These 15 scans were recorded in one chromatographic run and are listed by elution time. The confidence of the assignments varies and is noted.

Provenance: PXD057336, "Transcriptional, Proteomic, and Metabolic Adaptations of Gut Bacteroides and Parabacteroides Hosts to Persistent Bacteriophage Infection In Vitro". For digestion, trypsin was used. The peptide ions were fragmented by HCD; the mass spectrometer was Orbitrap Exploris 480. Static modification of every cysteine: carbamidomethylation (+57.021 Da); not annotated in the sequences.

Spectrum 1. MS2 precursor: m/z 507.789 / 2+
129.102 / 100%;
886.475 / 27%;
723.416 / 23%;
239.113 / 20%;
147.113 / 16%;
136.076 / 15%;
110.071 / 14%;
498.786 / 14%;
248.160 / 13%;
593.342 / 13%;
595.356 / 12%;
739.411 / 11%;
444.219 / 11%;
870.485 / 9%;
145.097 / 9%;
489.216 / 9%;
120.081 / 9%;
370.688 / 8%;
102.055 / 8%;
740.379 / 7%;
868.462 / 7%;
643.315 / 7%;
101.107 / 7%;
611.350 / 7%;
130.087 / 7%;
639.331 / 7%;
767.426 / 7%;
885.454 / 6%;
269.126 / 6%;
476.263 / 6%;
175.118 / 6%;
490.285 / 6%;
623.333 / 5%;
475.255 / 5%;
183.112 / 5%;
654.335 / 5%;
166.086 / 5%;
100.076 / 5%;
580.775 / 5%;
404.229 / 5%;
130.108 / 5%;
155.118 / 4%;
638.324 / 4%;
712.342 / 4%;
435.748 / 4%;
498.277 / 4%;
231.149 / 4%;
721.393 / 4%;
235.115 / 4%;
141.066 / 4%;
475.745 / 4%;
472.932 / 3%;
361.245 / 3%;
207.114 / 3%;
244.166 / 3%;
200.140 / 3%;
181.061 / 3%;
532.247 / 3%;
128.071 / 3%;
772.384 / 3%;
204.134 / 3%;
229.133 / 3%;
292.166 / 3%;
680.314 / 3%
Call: KFGAPH(+15.99)ITK 0.35 or KFGAP(+15.99)HITK 0.30 or another sequence or form 0.35
Positional isomers that this scan does not fully resolve.
Ion assignments (first sequence): 147.113 -> y(1); 248.160 -> y(2); 361.245 -> y(3); 611.350 -> y(5); 739.411 -> y(7); 886.475 -> y(8); 404.229 -> b(4); 654.335 -> b(6); 767.426 -> b(7); 868.462 -> b(8); 129.102 -> y(1)-H2O; 130.087 -> y(1)-NH3; 593.342 -> y(5)-H2O; 721.393 -> y(7)-H2O; 101.107 -> a(1); 498.786 -> parent-H2O++; 110.071 -> immonium H; 120.081 -> immonium F

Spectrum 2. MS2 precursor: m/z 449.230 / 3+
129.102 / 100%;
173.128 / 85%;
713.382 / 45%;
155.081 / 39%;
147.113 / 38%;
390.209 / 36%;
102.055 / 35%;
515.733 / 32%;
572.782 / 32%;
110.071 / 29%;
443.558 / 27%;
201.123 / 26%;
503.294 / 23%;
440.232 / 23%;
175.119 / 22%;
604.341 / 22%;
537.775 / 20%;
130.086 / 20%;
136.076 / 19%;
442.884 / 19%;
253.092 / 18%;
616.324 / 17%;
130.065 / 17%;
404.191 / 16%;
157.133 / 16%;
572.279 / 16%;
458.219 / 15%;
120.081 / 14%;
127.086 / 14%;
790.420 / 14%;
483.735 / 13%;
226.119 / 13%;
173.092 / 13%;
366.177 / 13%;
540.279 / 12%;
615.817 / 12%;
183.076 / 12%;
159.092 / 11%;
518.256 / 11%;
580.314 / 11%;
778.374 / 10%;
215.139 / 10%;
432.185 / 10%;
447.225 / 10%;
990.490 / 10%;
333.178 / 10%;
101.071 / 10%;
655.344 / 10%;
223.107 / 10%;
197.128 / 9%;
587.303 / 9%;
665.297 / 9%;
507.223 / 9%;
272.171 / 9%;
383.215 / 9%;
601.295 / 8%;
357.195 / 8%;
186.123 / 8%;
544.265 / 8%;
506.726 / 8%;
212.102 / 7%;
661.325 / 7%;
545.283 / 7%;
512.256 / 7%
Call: SIGPGGYPPDKEK selected as M+1 0.99
Order not shown by the fragments: S1-I2, G5-Y7, P9-E12
Ion assignments: 147.113 -> y(1); 616.324 -> y(5); 713.382 -> y(6); 357.195 -> y(6)++; 990.490 -> y(9); 544.265 -> y(10)++; 572.782 -> y(11)++; 201.123 -> b(2); 129.102 -> y(1)-H2O; 130.086 -> y(1)-NH3; 173.128 -> a(2); 212.102 -> int(GPG); 102.055 -> immonium E; 136.076 -> immonium Y

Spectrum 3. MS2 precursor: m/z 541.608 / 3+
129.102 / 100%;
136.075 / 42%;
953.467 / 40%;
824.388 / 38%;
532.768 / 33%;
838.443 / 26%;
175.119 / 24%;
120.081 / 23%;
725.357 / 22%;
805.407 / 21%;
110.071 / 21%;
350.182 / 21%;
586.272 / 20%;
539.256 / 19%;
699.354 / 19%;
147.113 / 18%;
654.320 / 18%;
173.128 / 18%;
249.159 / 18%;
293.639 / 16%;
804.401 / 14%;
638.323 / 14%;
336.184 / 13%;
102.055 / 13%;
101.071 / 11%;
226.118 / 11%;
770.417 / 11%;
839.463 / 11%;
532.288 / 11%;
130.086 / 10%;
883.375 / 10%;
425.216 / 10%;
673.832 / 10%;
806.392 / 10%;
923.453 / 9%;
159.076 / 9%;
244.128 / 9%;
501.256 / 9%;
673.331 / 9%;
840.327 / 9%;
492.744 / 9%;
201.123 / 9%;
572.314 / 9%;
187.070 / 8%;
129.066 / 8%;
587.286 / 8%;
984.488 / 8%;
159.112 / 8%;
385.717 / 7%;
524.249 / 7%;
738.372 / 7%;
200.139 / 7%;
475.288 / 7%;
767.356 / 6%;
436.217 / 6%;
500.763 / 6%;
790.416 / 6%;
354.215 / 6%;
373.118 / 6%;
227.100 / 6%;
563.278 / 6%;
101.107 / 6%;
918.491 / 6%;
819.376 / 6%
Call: YRHELVGEVNYSR selected as M+1 0.99
Order not shown by the fragments: Y1-E4, G7-E8, Y11-S12
Ion assignments: 175.119 -> y(1); 425.216 -> y(3); 539.256 -> y(4); 638.323 -> y(5); 824.388 -> y(7); 923.453 -> y(8); 586.272 -> b(4); 293.639 -> b(4)++; 699.354 -> b(5); 350.182 -> b(5)++; 984.488 -> b(8); 492.744 -> b(8)++; 102.055 -> immonium E; 110.071 -> immonium H; 136.075 -> immonium Y

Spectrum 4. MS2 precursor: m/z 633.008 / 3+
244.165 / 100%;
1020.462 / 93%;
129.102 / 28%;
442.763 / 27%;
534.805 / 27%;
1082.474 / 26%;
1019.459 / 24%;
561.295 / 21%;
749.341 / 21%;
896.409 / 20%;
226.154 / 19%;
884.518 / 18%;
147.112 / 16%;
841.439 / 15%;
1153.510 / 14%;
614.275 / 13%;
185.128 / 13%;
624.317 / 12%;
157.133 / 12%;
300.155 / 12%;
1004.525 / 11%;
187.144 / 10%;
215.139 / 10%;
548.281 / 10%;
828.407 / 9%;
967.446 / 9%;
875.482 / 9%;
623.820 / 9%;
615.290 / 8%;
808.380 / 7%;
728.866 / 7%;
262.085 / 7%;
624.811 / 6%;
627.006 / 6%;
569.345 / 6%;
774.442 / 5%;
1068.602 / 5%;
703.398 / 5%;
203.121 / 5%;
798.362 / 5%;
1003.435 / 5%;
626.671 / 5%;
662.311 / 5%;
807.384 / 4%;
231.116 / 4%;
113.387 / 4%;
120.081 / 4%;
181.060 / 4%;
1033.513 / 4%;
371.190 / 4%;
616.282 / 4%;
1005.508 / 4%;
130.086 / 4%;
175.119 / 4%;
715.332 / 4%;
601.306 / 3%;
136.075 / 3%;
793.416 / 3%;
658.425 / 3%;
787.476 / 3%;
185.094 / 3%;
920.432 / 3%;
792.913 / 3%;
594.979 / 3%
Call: ITPKGESDPSPEEKLLR selected as M+1 0.99
Order not shown by the fragments: G5-D8, P9-S10, P11-E12, E13-L16
Ion assignments: 175.119 -> y(1); 658.425 -> y(5); 884.518 -> y(7); 442.763 -> y(7)++; 1068.602 -> y(9); 534.805 -> y(9)++; 728.866 -> y(13)++; 792.913 -> y(14)++; 841.439 -> y(15)++; 561.295 -> y(15)+++; 594.979 -> y(16)+++; 215.139 -> b(2); 828.407 -> b(8); 187.144 -> a(2); 626.671 -> parent-H2O+++; 627.006 -> parent-H2O+++ M+1; 793.416 -> y(14)++ M+1

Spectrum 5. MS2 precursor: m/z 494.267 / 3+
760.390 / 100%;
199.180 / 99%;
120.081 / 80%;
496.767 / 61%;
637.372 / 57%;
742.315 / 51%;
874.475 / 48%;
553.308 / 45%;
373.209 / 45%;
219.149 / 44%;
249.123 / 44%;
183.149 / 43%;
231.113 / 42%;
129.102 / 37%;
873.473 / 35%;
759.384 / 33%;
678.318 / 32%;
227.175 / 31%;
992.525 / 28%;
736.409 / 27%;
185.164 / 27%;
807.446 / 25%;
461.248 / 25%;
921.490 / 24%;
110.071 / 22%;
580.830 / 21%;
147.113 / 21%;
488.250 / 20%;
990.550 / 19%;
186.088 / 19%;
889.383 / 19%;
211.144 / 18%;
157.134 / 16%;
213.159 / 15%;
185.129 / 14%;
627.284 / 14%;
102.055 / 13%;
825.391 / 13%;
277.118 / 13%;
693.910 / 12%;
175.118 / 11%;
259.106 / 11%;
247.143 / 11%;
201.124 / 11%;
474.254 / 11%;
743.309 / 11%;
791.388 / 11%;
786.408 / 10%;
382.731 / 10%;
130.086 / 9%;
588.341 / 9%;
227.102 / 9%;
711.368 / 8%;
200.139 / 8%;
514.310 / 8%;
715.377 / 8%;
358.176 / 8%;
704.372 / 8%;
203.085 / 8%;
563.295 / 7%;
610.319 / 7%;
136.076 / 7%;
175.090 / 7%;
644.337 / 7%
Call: EFVLANAKD(-18.01)AGVHK 0.80 or another sequence or form 0.20
Ion assignments: 147.113 -> y(1); 736.409 -> y(7); 807.446 -> y(8); 921.490 -> y(9); 461.248 -> y(9)++; 992.525 -> y(10); 496.767 -> y(10)++; 553.308 -> y(11)++; 277.118 -> b(2); 873.473 -> b(8); 129.102 -> y(1)-H2O; 130.086 -> y(1)-NH3; 488.250 -> y(10)-NH3++; 259.106 -> b(2)-H2O; 358.176 -> b(3)-H2O; 102.055 -> a(1); 249.123 -> a(2); 110.071 -> immonium H; 120.081 -> immonium F

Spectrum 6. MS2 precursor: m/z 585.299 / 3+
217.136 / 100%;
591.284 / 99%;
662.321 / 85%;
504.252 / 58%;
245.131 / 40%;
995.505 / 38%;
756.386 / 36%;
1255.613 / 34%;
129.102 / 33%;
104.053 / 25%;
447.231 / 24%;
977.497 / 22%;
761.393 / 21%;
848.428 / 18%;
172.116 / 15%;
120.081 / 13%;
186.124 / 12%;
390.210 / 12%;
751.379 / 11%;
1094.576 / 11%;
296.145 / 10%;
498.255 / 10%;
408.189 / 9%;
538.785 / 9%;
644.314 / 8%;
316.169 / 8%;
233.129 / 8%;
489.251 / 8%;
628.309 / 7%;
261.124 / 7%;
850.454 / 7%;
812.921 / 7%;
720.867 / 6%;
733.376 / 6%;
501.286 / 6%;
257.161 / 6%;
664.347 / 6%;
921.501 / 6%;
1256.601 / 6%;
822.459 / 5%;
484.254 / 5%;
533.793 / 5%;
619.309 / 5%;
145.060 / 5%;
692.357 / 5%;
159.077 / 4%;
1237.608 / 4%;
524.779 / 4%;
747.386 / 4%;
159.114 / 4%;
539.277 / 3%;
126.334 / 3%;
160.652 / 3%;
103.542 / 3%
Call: unknown

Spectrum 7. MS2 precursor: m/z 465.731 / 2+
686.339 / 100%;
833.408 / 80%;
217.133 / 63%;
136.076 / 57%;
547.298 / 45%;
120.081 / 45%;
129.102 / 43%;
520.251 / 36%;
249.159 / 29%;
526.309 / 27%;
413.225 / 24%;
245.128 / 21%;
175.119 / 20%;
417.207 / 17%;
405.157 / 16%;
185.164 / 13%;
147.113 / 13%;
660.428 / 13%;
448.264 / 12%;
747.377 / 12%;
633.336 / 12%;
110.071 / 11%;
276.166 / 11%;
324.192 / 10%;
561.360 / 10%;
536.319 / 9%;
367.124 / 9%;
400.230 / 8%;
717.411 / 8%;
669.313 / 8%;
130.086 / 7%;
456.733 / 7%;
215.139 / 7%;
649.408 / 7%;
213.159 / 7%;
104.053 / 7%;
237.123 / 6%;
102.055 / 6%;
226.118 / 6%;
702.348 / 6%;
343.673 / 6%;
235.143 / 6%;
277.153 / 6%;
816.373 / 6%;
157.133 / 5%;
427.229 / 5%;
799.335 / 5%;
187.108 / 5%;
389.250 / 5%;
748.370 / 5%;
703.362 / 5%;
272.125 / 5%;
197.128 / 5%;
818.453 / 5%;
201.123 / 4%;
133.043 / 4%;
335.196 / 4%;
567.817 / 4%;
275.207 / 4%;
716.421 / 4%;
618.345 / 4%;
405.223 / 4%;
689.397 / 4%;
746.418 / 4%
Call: PFCIHTR 0.99
Order not shown by the fragments: none
Ion assignments: 175.119 -> y(1); 276.166 -> y(2); 413.225 -> y(3); 526.309 -> y(4); 686.339 -> y(5); 343.673 -> y(5)++; 833.408 -> y(6); 417.207 -> y(6)++; 245.128 -> b(2); 405.157 -> b(3); 669.313 -> y(5)-NH3; 816.373 -> y(6)-NH3; 217.133 -> a(2); 456.733 -> parent-H2O++; 110.071 -> immonium H; 120.081 -> immonium F; 133.043 -> immonium C(cam)

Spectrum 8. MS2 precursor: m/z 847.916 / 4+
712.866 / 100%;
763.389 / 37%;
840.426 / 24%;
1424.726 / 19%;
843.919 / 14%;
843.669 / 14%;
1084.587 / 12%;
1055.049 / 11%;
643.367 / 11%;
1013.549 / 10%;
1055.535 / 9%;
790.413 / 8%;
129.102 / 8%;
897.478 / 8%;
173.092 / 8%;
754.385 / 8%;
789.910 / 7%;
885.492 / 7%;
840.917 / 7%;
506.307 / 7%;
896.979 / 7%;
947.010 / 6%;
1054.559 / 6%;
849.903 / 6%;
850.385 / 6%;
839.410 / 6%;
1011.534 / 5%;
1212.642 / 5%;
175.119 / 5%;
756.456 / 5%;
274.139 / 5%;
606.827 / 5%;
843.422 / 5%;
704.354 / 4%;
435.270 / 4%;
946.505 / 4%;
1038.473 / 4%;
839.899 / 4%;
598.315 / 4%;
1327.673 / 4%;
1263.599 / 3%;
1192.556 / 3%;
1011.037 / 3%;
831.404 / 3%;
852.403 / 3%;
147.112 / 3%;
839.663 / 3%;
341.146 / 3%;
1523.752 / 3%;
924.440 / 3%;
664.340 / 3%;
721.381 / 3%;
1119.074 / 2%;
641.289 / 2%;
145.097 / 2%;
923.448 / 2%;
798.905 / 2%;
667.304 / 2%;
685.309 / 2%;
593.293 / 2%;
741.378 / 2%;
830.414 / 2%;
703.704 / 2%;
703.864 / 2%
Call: KSETFSTAADNQ(+0.98)SEVTIHVLQGERPMAAQNK 0.45 or KSETFSTAADN(+0.98)QSEVTIHVLQGERPMAAQNK 0.35 or KSETFSTAADNQSEVTIHVLQGERPMAAQNK selected as M+1 0.10 or another sequence or form 0.10
Ion assignments (first sequence): 147.112 -> y(1); 721.381 -> y(13)++; 789.910 -> y(14)++; 896.979 -> y(16)++; 598.315 -> y(16)+++; 946.505 -> y(17)++; 1011.037 -> y(18)++; 1054.559 -> y(19)++; 1119.074 -> y(20)++; 173.092 -> b(3)++; 593.293 -> b(5); 852.403 -> b(8); 923.448 -> b(9); 1038.473 -> b(10); 641.289 -> b(12)++; 129.102 -> y(1)-H2O; 1424.726 -> y(13)-NH3; 712.866 -> y(13)-NH3++; 843.422 -> parent-H2O++++; 843.669 -> parent-NH3++++; 790.413 -> y(14)++ M+1; 843.919 -> parent-NH3++++ M+1; 897.478 -> y(16)++ M+1; 947.010 -> y(17)++ M+1; 1011.534 -> y(18)++ M+1

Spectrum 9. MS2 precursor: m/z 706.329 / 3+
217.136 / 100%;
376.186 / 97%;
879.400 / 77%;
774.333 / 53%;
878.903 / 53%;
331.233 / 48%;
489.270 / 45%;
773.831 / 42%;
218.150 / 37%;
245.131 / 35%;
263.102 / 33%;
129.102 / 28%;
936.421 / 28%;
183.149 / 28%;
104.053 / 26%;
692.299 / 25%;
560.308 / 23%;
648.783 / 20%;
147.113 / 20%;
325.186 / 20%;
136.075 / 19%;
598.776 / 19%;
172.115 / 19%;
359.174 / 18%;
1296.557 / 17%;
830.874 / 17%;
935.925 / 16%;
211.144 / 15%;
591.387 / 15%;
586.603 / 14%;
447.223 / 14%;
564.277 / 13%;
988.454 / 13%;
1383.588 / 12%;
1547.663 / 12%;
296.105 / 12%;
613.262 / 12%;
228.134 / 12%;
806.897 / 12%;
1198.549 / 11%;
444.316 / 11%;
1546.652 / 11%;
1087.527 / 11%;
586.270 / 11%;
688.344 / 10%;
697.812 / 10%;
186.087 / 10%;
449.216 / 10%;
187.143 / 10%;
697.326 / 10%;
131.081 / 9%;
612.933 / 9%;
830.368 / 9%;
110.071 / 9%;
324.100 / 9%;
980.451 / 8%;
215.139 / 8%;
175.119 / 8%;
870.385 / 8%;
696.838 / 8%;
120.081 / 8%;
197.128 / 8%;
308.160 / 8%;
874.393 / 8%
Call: MINPIYSPDSNRYDNGMK selected as M+2 0.90
Source protein: L-glyceraldehyde 3-phosphate reductase (DWX27_13705, A0A3E4KWL0) | Species: Bacteroides intestinalis | Order not shown by the fragments: M1-I2, P8-D14, N15-M17
Ion assignments: 147.113 -> y(1); 449.216 -> y(4); 1296.557 -> y(11); 648.783 -> y(11)++; 1383.588 -> y(12); 692.299 -> y(12)++; 1546.652 -> y(13); 773.831 -> y(13)++; 830.368 -> y(14)++; 878.903 -> y(15)++; 586.270 -> y(15)+++; 935.925 -> y(16)++; 245.131 -> b(2); 359.174 -> b(3); 129.102 -> y(1)-H2O; 870.385 -> y(15)-NH3++; 217.136 -> a(2); 325.186 -> int(INP); 104.053 -> immonium M; 136.075 -> immonium Y; 586.603 -> y(15)+++ M+1; 774.333 -> y(13)++ M+1; 830.874 -> y(14)++ M+1; 879.400 -> y(15)++ M+1; 936.421 -> y(16)++ M+1; 1547.663 -> y(13) M+1

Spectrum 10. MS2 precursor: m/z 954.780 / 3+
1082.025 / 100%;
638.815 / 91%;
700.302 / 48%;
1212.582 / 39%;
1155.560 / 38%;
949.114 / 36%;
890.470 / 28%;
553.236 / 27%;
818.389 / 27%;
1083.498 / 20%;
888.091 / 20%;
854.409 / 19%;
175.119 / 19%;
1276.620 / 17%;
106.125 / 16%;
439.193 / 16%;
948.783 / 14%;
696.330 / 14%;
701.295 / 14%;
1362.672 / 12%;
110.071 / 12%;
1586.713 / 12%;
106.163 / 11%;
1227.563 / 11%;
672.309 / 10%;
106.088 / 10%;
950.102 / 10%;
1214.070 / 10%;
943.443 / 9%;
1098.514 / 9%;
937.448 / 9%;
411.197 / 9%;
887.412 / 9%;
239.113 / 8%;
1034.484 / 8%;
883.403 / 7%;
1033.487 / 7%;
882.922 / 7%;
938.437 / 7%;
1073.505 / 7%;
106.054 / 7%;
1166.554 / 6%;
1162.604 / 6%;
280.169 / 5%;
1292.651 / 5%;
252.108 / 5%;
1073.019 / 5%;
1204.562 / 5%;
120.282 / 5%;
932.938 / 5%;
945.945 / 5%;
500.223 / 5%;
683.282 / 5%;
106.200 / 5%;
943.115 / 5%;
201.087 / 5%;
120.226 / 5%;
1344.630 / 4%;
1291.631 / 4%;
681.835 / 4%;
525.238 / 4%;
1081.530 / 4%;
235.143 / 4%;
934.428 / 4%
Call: AETHNFPTTVEPFN(+0.98)GASTGTGGEIRDR 0.90
Order not shown by the fragments: A1-E2, P12-F13, G15-E23, I24-D26
Ion assignments: 175.119 -> y(1); 280.169 -> y(4)++; 1276.620 -> y(13); 638.815 -> y(13)++; 696.330 -> y(14)++; 818.389 -> y(16)++; 882.922 -> y(17)++; 1033.487 -> y(20)++; 1082.025 -> y(21)++; 1155.560 -> y(22)++; 1212.582 -> y(23)++; 854.409 -> y(24)+++; 888.091 -> y(25)+++; 201.087 -> b(2); 439.193 -> b(4); 553.236 -> b(5); 700.302 -> b(6); 500.223 -> b(9)++; 1098.514 -> b(10); 1227.563 -> b(11); 1586.713 -> b(14); 1344.630 -> b(26)++; 943.443 -> y(9)-NH3; 1073.019 -> y(21)-H2O++; 1073.505 -> y(21)-NH3++; 683.282 -> b(6)-NH3; 411.197 -> a(4); 525.238 -> a(5); 672.309 -> a(6); 948.783 -> parent-H2O+++; 949.114 -> parent-NH3+++; 239.113 -> int(TH); 252.108 -> int(HN); 110.071 -> immonium H

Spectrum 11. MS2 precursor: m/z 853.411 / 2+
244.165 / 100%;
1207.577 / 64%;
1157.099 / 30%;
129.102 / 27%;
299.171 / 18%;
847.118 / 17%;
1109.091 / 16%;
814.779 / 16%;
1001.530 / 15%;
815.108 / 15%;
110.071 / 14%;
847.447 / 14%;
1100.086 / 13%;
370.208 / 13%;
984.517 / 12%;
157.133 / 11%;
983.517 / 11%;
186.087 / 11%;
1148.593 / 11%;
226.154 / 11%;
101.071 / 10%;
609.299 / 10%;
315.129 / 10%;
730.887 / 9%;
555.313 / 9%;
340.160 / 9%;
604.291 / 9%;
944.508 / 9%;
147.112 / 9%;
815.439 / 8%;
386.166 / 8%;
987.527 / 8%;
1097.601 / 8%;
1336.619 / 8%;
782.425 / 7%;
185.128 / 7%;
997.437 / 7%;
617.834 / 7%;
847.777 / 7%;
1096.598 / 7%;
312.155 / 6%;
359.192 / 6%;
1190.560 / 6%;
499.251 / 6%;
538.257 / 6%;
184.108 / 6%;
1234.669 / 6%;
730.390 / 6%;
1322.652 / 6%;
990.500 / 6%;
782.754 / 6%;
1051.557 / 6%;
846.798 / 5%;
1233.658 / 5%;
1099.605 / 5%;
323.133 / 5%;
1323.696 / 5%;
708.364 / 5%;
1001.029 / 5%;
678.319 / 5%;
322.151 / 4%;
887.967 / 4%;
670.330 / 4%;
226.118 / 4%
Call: AINAEPLCEVAYNNK 0.99
Order not shown by the fragments: A1-I2, P6-L7, C8-E9, Y12-N14
Ion assignments: 147.112 -> y(1); 538.257 -> y(4); 609.299 -> y(5); 708.364 -> y(6); 997.437 -> y(8); 1207.577 -> y(10); 604.291 -> y(10)++; 1336.619 -> y(11); 185.128 -> b(2); 299.171 -> b(3); 370.208 -> b(4); 499.251 -> b(5); 129.102 -> y(1)-H2O; 157.133 -> a(2); 315.129 -> int(NAE)

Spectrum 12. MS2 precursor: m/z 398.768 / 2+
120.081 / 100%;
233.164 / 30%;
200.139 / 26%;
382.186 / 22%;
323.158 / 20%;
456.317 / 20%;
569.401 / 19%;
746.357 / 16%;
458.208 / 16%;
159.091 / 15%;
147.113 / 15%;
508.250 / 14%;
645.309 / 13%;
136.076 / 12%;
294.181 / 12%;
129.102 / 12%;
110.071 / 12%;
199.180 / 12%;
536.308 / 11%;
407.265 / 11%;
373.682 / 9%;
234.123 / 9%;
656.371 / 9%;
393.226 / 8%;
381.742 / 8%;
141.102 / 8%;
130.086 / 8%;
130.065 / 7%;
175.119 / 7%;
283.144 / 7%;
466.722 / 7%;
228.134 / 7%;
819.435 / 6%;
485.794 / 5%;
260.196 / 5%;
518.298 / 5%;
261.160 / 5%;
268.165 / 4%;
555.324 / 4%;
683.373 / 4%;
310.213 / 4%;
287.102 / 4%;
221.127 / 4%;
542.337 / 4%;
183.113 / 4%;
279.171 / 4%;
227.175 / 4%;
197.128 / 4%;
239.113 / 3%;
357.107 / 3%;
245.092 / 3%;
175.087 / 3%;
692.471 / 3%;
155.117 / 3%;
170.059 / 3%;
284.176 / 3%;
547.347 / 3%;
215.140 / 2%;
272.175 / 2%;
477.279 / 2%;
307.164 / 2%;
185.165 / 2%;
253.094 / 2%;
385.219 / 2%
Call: NILPVIK 0.40 or another sequence or form 0.60
Ion assignments: 147.113 -> y(1); 260.196 -> y(2); 456.317 -> y(4); 569.401 -> y(5); 228.134 -> b(2); 129.102 -> y(1)-H2O; 130.086 -> y(1)-NH3; 200.139 -> a(2)

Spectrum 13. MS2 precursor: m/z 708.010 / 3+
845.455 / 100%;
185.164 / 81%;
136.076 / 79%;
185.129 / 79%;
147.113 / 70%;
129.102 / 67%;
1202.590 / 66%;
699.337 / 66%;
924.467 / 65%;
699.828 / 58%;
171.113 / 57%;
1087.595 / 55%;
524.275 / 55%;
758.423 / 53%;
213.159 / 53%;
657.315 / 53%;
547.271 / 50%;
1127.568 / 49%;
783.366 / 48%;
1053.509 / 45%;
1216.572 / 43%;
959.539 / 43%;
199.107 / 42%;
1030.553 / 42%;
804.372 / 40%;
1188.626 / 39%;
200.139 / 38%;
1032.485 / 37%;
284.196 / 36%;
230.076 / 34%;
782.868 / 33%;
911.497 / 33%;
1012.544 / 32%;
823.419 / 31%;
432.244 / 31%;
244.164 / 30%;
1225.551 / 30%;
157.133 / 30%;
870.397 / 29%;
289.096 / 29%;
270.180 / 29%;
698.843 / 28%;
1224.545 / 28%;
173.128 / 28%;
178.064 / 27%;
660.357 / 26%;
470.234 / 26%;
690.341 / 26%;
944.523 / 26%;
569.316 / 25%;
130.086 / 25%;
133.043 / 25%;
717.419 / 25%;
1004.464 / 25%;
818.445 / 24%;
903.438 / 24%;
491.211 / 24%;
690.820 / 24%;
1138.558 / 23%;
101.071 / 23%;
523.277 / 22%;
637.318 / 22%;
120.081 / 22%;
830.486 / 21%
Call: no peptide assigned

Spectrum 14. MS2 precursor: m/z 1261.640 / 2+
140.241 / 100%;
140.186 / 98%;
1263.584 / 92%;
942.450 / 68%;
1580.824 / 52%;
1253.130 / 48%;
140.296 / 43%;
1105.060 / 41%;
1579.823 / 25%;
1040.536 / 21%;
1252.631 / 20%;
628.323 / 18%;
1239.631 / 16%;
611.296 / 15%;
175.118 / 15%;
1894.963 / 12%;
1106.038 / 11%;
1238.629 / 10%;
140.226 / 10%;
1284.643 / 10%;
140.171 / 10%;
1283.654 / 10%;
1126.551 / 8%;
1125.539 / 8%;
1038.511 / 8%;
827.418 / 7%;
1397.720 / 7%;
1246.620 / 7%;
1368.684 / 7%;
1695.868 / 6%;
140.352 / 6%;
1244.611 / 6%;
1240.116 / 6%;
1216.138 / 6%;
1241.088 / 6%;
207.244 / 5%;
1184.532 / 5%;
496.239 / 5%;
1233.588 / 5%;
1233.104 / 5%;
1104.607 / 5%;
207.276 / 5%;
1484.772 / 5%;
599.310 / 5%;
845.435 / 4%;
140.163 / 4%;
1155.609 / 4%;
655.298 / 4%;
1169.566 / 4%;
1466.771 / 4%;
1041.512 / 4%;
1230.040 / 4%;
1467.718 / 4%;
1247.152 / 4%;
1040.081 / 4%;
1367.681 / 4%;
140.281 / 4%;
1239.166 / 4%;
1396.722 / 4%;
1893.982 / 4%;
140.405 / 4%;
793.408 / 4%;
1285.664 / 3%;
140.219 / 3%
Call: not identified

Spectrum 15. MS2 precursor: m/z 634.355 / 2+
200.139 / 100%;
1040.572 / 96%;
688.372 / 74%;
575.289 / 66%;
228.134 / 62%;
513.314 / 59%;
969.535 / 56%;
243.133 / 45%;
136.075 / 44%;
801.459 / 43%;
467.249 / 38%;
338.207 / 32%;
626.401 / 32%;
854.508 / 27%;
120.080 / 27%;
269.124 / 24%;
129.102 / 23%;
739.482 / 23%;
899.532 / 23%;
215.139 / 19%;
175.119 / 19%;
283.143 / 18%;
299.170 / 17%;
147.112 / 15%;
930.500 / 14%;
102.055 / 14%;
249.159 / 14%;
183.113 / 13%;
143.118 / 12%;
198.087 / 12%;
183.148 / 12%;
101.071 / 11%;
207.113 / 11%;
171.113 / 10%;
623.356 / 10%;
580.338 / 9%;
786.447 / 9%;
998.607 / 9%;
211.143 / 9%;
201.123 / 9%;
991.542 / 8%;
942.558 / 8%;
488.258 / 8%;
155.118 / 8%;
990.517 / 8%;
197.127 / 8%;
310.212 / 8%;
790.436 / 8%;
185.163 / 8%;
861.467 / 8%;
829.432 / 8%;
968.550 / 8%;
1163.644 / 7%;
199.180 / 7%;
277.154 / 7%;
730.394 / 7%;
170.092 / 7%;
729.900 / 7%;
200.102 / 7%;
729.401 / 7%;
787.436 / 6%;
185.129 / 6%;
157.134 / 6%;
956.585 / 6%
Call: NLADDILPQLR 0.90
Order not shown by the fragments: N1-L2, P8-L10
Ion assignments: 175.119 -> y(1); 513.314 -> y(4); 626.401 -> y(5); 739.482 -> y(6); 854.508 -> y(7); 969.535 -> y(8); 1040.572 -> y(9); 228.134 -> b(2); 299.170 -> b(3); 200.139 -> a(2); 101.071 -> immonium Q